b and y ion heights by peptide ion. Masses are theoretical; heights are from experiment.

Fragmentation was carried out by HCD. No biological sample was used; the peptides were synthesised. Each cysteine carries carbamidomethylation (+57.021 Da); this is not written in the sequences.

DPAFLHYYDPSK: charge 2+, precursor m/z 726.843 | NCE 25
mz 147.113 abund 60 <y1>
mz 213.087 abund 40 <b2>
mz 234.145 abund 50 <y2>
mz 284.124 abund 140 <b3>
mz 331.198 abund 759 <y3>
mz 431.193 abund 110 <b4>
mz 446.225 abund 40 <y4>
mz 455.209 abund 10 <y7^2>
mz 544.277 abund 90 <b5>
mz 585.285 abund 70 <y9^2>
mz 609.288 abund 50 <y5>
mz 620.803 abund 80 <y10^2>
mz 669.330 abund 999 <y11^2>
mz 681.336 abund 70 <b6>
mz 772.351 abund 110 <y6>
mz 844.399 abund 50 <b7>
mz 909.410 abund 200 <y7>
mz 1007.462 abund 150 <b8>
mz 1022.494 abund 130 <y8>
mz 1122.489 abund 330 <b9>
mz 1169.563 abund 70 <y9>
mz 1240.600 abund 20 <y10>
mz 1306.574 abund 20 <b11>

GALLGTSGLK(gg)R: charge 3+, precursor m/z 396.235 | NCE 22
mz 129.066 abund 230 <b2>
mz 175.119 abund 80 <y1>
mz 242.150 abund 619 <b3>
mz 265.674 abund 30 <y3^2>
mz 294.185 abund 40 <y4^2>
mz 337.701 abund 260 <y5^2>
mz 355.234 abund 90 <b4>
mz 388.225 abund 320 <y6^2>
mz 412.255 abund 10 <b5>
mz 416.735 abund 999 <y7^2>
mz 473.277 abund 969 <y8^2>
mz 529.819 abund 500 <y9^2>
mz 587.362 abund 340 <y4>
mz 657.357 abund 10 <b8>
mz 674.394 abund 500 <y5>
mz 775.442 abund 90 <y6>
mz 832.464 abund 410 <y7>
mz 945.548 abund 20 <y8>

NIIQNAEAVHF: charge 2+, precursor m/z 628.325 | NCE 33
mz 228.134 abund 999 <b2>
mz 303.145 abund 709 <y2>
mz 341.218 abund 130 <b3>
mz 402.214 abund 110 <y3>
mz 458.220 abund 20 <y8^2>
mz 469.277 abund 10 <b4>
mz 473.251 abund 130 <y4>
mz 514.762 abund 10 <y9^2>
mz 602.293 abund 90 <y5>
mz 673.330 abund 110 <y6>
mz 787.373 abund 220 <y7>
mz 915.432 abund 110 <y8>
mz 1028.516 abund 80 <y9>

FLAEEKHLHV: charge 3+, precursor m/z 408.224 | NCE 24
mz 118.086 abund 20 <y1>
mz 253.148 abund 10 <y4^2>
mz 255.145 abund 60 <y2>
mz 261.160 abund 100 <b2>
mz 317.195 abund 10 <y5^2>
mz 368.229 abund 20 <y3>
mz 381.716 abund 50 <y6^2>
mz 446.238 abund 50 <y7^2>
mz 481.756 abund 999 <y8^2>
mz 505.288 abund 40 <y4>
mz 538.298 abund 380 <y9^2>
mz 633.383 abund 20 <y5>
mz 762.426 abund 40 <y6>
mz 891.468 abund 20 <y7>

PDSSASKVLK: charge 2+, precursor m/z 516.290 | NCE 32
mz 147.113 abund 519 <y1>
mz 213.087 abund 919 <b2>
mz 260.197 abund 320 <y2>
mz 300.119 abund 270 <b3>
mz 359.265 abund 130 <y3>
mz 366.734 abund 20 <y7^2>
mz 386.695 abund 60 <b8^2>
mz 387.151 abund 60 <b4>
mz 410.250 abund 80 <y8^2>
mz 443.237 abund 50 <b9^2>
mz 458.188 abund 60 <b5>
mz 467.764 abund 70 <y9^2>
mz 487.360 abund 100 <y4>
mz 545.220 abund 80 <b6>
mz 574.392 abund 180 <y5>
mz 645.429 abund 240 <y6>
mz 673.315 abund 120 <b7>
mz 732.461 abund 290 <y7>
mz 772.384 abund 150 <b8>
mz 819.493 abund 829 <y8>
mz 885.468 abund 120 <b9>
mz 934.520 abund 999 <y9>

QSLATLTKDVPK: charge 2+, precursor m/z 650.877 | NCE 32
mz 147.113 abund 140 <y1>
mz 216.098 abund 220 <b2>
mz 244.166 abund 999 <y2>
mz 329.182 abund 160 <b3>
mz 343.234 abund 190 <y3>
mz 400.219 abund 50 <b4>
mz 400.747 abund 20 <y7^2>
mz 451.271 abund 80 <y8^2>
mz 458.261 abund 100 <y4>
mz 486.790 abund 50 <y9^2>
mz 501.267 abund 20 <b5>
mz 543.332 abund 70 <y10^2>
mz 586.356 abund 80 <y5>
mz 586.848 abund 60 <y11^2>
mz 614.351 abund 10 <b6>
mz 687.404 abund 220 <y6>
mz 800.488 abund 160 <y7>
mz 843.493 abund 30 <b8>
mz 901.535 abund 240 <y8>
mz 958.520 abund 60 <b9>
mz 972.572 abund 230 <y9>
mz 1057.589 abund 90 <b10>
mz 1085.656 abund 110 <y10>
mz 1172.688 abund 40 <y11>

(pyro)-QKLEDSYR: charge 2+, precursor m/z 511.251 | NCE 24
mz 175.119 abund 110 <y1>
mz 240.134 abund 899 <b2>
mz 338.182 abund 110 <y2>
mz 353.218 abund 549 <b3>
mz 391.688 abund 120 <y6^2>
mz 425.214 abund 569 <y3>
mz 455.735 abund 40 <y7^2>
mz 482.261 abund 380 <b4>
mz 540.241 abund 899 <y4>
mz 597.288 abund 360 <b5>
mz 669.284 abund 889 <y5>
mz 684.320 abund 30 <b6>
mz 782.368 abund 999 <y6>
mz 847.383 abund 30 <b7>

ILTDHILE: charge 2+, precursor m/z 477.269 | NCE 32
mz 148.060 abund 250 <y1>
mz 227.175 abund 290 <b2>
mz 261.145 abund 170 <y2>
mz 511.287 abund 160 <y4>
mz 580.309 abund 999 <b5>
mz 693.393 abund 460 <b6>
mz 727.362 abund 519 <y6>
mz 840.446 abund 350 <y7>